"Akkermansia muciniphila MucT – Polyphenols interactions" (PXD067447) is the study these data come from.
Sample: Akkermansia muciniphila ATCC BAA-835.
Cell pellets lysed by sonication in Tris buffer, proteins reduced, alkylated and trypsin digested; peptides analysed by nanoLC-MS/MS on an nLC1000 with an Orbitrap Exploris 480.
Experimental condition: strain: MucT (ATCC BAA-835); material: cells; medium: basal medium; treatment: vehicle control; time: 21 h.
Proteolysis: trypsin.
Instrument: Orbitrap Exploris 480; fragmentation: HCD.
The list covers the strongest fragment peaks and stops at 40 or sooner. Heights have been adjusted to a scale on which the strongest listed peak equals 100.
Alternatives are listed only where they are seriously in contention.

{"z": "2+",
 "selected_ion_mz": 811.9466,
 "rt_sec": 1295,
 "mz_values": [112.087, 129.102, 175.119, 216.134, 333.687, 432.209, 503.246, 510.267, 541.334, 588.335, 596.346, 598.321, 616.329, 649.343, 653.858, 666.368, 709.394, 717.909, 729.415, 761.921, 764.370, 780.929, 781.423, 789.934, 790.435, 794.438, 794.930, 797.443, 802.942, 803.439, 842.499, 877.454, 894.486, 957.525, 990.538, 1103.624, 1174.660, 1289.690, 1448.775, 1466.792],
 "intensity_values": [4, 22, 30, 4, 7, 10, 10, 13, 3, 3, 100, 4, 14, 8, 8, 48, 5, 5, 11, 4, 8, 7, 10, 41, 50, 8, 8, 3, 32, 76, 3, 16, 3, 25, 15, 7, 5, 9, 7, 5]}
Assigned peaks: y1 +R at 175.12; y4 +YAT at 510.27; y5 +R at 666.37; y7 +LD at 894.49; y10++ +ALI at 596.35; y11++ +D at 653.86; y12++ +K at 717.91; b4 at 432.21; b5 +A at 503.25; b6 +L at 616.33; b7 +I at 729.42; b8 +L at 842.50; b9 +D at 957.53; b13 at 1448.78; y5-NH3 at 649.34; y6-NH3 at 764.37; y7-NH3 at 877.45; y8-NH3 at 990.54; y9-NH3 at 1103.62; y10-NH3 at 1174.66; y11-NH3 at 1289.69; y12-NH3++ at 709.39; b6-H2O at 598.32; a6 at 588.34; precursor-H2O++ at 802.94; precursor-NH3++ at 803.44; internal SK at 216.13; imm(R-NH3) at 112.09
Sequences that fit: {"TSKDALILDRYATR": 0.99}
Modified residues: none | Molecular formula: C70H119N21O23 | Monoisotopic mass: 1621.8788 Da | Protein: Cell division protein FtsA (Amuc_1101, B2UR42) | Residues: 7-20